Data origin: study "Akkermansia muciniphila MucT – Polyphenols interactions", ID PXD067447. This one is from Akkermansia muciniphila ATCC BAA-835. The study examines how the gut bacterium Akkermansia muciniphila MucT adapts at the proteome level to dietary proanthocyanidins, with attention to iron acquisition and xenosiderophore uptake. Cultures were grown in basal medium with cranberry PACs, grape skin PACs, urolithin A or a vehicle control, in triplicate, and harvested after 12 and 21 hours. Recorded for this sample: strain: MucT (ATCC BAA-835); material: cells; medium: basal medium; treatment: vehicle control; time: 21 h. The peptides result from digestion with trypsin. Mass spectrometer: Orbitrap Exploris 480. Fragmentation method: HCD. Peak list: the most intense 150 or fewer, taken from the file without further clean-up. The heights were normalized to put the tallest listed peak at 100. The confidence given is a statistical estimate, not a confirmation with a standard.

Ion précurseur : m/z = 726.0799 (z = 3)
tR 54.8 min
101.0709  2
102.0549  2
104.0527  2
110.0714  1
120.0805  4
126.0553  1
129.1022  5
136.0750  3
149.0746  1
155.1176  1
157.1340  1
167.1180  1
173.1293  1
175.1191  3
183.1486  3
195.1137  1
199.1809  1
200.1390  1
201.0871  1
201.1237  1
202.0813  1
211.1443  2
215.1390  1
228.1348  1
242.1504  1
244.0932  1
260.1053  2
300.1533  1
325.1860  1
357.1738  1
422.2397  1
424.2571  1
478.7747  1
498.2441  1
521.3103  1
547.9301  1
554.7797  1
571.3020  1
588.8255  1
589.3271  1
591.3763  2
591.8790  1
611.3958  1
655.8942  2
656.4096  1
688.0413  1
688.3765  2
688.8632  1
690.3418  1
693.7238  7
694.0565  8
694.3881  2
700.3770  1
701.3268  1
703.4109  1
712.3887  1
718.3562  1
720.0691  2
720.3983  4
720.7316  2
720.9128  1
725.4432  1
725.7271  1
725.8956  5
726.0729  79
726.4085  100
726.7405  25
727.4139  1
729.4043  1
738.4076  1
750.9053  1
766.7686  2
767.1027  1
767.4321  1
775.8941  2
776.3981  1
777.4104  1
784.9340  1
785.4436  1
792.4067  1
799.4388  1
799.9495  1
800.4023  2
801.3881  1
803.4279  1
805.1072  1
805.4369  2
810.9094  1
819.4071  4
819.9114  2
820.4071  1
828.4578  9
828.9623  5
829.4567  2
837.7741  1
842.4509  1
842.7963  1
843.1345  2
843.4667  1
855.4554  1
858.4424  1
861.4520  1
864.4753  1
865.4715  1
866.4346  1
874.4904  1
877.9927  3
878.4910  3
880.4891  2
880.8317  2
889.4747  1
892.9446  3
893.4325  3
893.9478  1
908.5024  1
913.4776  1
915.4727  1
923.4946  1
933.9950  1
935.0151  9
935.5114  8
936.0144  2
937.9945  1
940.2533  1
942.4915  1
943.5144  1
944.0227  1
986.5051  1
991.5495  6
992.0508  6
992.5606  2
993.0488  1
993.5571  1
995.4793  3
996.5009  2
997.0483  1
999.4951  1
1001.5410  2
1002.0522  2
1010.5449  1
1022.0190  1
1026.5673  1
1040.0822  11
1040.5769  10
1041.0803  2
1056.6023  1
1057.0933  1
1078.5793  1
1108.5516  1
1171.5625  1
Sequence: PPLNVSEEEIQQALAIIRR
Chance of being right: 0.99
Close rivals: none
Modifications: none
Precursor error: +7.7 ppm
Matched intensity: 71%
Bonds covered: 10 of 18
Cleavage: one end was not made by the enzyme
Stretches of unproven order: Q11-R18
Explained peaks: 101.0709: Imm-Q | 102.0549: Imm-E | 167.1180: a2 | 175.1191: y1 | 195.1137: b2 | 325.1860: PLN internal | 422.2397: b4 | 424.2571: PLNV internal | 521.3103: b5 | 591.3763: y10^2 | 591.8790: y10^2 13C | 611.3958: y5-NH3 | 655.8942: y11^2 | 693.7238: y18^3 | 694.0565: y18^3 13C | 694.3881: y18^3 13C2 | 720.0691: precursor-H2O^3 | 720.3983: precursor-NH3^3 | 720.7316: precursor-NH3^3 13C | 726.0729: precursor^3 | 726.4085: precursor^3 13C | 726.7405: precursor^3 13C2 | 784.9340: y13^2 | 828.4578: y14^2 | 828.9623: y14^2 13C | 829.4567: y14^2 13C2 | 866.4346: b8 | 877.9927: y15^2 | 878.4910: y15^2 13C | 935.0151: y16^2 | 935.5114: y16^2 13C | 936.0144: y16^2 13C2 | 991.5495: y17^2 | 992.0508: y17^2 13C | 992.5606: y17^2 13C2 | 995.4793: b9 | 1001.5410: b18^2 | 1040.0822: y18^2 | 1040.5769: y18^2 13C | 1041.0803: y18^2 13C2 | 1108.5516: b10